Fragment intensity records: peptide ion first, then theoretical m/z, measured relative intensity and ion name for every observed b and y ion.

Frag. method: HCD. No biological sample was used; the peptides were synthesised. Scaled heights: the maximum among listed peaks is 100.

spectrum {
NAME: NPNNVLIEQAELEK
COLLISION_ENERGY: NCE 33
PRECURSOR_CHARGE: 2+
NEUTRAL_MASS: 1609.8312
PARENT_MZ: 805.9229
Peak | ProductMz | I | Ion
1 | 147.113 | 18 | y1
2 | 212.103 | 34 | b2
3 | 276.155 | 9 | y2
4 | 326.146 | 29 | b3
5 | 389.239 | 20 | y3
6 | 440.189 | 22 | b4
7 | 518.282 | 16 | y4
8 | 539.257 | 25 | b5
9 | 589.319 | 20 | y5
10 | 652.341 | 5 | b6
11 | 717.378 | 19 | y6
12 | 748.901 | 7 | y13^2+
13 | 765.425 | 3 | b7
14 | 846.420 | 54 | y7
15 | 959.504 | 65 | y8
16 | 1072.589 | 100 | y9
17 | 1171.657 | 23 | y10
18 | 1285.700 | 28 | y11
19 | 1399.743 | 12 | y12
}

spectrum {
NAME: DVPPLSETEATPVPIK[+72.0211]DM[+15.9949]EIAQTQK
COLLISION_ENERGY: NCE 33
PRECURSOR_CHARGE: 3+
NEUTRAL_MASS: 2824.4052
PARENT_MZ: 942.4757
Peak | ProductMz | I | Ion
1 | 147.113 | 25 | y1
2 | 215.103 | 29 | b2
3 | 275.171 | 26 | y2
4 | 312.155 | 24 | b3
5 | 376.219 | 73 | y3
6 | 409.208 | 8 | b4
7 | 504.278 | 39 | y4
8 | 575.315 | 100 | y5
9 | 688.399 | 67 | y6
10 | 817.441 | 50 | y7
11 | 839.415 | 8 | b8
12 | 968.457 | 20 | b9
13 | 1039.494 | 43 | b10
14 | 1140.542 | 75 | b11
15 | 1237.595 | 10 | b12
16 | 1336.663 | 26 | b13
}

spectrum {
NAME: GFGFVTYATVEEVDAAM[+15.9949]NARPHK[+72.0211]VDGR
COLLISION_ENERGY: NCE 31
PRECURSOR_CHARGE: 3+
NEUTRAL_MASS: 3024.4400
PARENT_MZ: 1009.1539
Peak | ProductMz | I | Ion
1 | 175.119 | 19 | y1
2 | 205.097 | 37 | b2
3 | 232.140 | 78 | y2
4 | 262.119 | 56 | b3
5 | 347.167 | 3 | y3
6 | 392.209 | 1 | y6^2+
7 | 409.187 | 22 | b4
8 | 446.236 | 4 | y4
9 | 508.255 | 31 | b5
10 | 518.786 | 2 | y8^2+
11 | 554.305 | 8 | y9^2+
12 | 609.303 | 11 | b6
13 | 611.326 | 4 | y10^2+
14 | 646.352 | 1 | y5
15 | 684.844 | 2 | y11^2+
16 | 720.362 | 4 | y12^2+
17 | 755.881 | 18 | y13^2+
18 | 772.366 | 12 | b7
19 | 813.394 | 10 | y14^2+
20 | 843.404 | 1 | b8
21 | 862.928 | 12 | y15^2+
22 | 880.464 | 8 | y7
23 | 927.450 | 7 | y16^2+
24 | 944.451 | 12 | b9
25 | 991.971 | 38 | y17^2+
26 | 1041.505 | 43 | y18^2+
27 | 1043.520 | 1 | b10
28 | 1073.499 | 6 | b20^2+
29 | 1092.029 | 58 | y19^2+
30 | 1127.548 | 93 | y20^2+
31 | 1172.562 | 9 | b11
32 | 1209.079 | 38 | y21^2+
33 | 1221.645 | 3 | y10
34 | 1259.603 | 100 | y22^2+
35 | 1309.137 | 38 | y23^2+
36 | 1400.673 | 2 | b13
37 | 1411.182 | 4 | y25^2+
38 | 1439.717 | 1 | y12
39 | 1625.781 | 1 | y14
}

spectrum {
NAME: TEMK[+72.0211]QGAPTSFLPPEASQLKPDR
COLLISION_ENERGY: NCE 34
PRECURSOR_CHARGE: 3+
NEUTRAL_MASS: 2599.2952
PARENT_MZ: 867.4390
Peak | ProductMz | I | Ion
1 | 175.119 | 14 | y1
2 | 231.098 | 16 | b2
3 | 362.138 | 3 | b3
4 | 387.199 | 13 | y3
5 | 457.756 | 1 | y8^2+
6 | 515.294 | 5 | y4
7 | 562.254 | 5 | b4
8 | 570.804 | 12 | y10^2+
9 | 619.330 | 63 | y11^2+
10 | 628.378 | 3 | y5
11 | 675.872 | 2 | y12^2+
12 | 690.313 | 5 | b5
13 | 756.436 | 2 | y6
14 | 818.371 | 7 | b7
15 | 843.446 | 5 | y15^2+
16 | 843.468 | 5 | y7
17 | 891.973 | 4 | y16^2+
18 | 914.505 | 8 | y8
19 | 956.002 | 3 | y18^2+
20 | 1020.031 | 2 | y19^2+
21 | 1043.548 | 5 | y9
22 | 1103.504 | 2 | b10
23 | 1140.601 | 22 | y10
24 | 1237.654 | 100 | y11
25 | 1350.738 | 6 | y12
26 | 1497.806 | 3 | y13
27 | 1584.838 | 3 | y14
28 | 1782.938 | 3 | y16
}